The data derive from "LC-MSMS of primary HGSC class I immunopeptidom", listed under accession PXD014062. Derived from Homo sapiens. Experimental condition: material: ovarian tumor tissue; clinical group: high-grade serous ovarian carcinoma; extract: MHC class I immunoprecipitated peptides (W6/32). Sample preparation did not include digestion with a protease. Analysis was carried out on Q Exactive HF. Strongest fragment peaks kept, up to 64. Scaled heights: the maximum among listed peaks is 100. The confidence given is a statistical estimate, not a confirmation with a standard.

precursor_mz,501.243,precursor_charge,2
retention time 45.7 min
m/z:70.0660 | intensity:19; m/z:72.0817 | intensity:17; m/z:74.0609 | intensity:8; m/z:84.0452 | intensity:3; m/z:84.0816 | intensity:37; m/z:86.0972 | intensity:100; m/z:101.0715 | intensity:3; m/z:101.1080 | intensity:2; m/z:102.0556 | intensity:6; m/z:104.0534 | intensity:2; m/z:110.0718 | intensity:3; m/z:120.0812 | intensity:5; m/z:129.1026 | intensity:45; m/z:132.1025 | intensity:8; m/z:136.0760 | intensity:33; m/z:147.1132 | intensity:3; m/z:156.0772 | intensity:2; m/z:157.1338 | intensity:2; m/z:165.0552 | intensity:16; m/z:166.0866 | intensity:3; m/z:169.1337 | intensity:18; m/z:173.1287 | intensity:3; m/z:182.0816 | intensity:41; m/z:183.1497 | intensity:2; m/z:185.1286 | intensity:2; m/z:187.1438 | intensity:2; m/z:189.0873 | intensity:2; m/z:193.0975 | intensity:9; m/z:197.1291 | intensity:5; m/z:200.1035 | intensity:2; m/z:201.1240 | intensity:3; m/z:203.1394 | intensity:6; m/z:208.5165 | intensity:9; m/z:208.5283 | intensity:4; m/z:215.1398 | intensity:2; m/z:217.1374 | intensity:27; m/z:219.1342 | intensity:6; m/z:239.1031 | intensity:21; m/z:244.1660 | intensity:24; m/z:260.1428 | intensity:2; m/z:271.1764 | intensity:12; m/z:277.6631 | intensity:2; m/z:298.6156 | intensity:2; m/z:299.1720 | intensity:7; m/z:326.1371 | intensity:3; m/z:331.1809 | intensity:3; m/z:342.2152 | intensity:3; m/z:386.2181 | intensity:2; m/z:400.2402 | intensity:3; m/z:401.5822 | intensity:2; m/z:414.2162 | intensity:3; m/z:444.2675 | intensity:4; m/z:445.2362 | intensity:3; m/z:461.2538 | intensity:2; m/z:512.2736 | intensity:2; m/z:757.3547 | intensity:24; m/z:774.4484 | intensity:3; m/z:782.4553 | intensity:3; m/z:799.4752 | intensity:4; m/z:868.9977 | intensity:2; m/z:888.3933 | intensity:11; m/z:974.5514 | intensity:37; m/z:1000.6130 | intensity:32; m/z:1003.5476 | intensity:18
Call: IMKAMTSGY
Estimated confidence: 99%
Calculated monoisotopic mass: 1000.4722 Da | Intensity explained: 46% | Bonds covered: 6 of 8 | From protein: Terminal nucleotidyltransferase 4A (TENT4A, Q5XG87) | Precursor neutral mass: 1000.471 Da | Order not shown by the fragments: K3-A4, M5-T6
What each peak is:
* 74.0609 = T immonium
* 84.0816 = K-NH3 immonium
* 86.0972 = L/I immonium
* 101.1080 = K immonium
* 104.0534 = M immonium
* 136.0760 = Y immonium
* 182.0816 = y1
* 217.1374 = a2
* 239.1031 = y2
* 326.1371 = y3
* 331.1809 = internal-MKA
* 444.2675 = b4
* 757.3547 = y7
* 888.3933 = y8